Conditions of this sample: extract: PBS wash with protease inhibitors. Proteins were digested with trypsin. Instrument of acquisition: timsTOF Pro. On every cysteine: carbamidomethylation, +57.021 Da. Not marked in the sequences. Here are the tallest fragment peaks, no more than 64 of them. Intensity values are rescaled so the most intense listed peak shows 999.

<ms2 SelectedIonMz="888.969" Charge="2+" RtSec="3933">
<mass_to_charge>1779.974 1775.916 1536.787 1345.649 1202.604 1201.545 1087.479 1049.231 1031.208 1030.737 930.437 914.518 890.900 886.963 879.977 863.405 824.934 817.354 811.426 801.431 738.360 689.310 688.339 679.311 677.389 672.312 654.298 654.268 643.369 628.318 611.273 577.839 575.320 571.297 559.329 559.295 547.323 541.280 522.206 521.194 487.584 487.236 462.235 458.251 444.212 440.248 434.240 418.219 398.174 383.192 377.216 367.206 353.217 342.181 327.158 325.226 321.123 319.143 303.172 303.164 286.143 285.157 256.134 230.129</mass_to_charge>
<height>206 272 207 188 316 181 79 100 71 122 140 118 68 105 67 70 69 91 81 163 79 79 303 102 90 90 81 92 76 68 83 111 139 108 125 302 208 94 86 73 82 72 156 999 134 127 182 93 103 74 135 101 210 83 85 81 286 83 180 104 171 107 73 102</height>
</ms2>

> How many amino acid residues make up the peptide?
The peptide has 16 residues.

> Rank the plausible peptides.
{"AGIYGLSNSLLETPWR": 0.99}

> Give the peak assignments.
458.25: y3
1202.60: y10
688.34: y5
559.30: y4
547.32: a6
434.24: a5
801.43: y6
462.24: b5
575.32: b6
914.52: y7
541.28: y4-H2O
824.93: y14++
879.98: precursor-H2O++

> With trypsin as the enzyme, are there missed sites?
It has none.

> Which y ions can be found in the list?
y3, y4, y5, y6, y7, y10 and y14.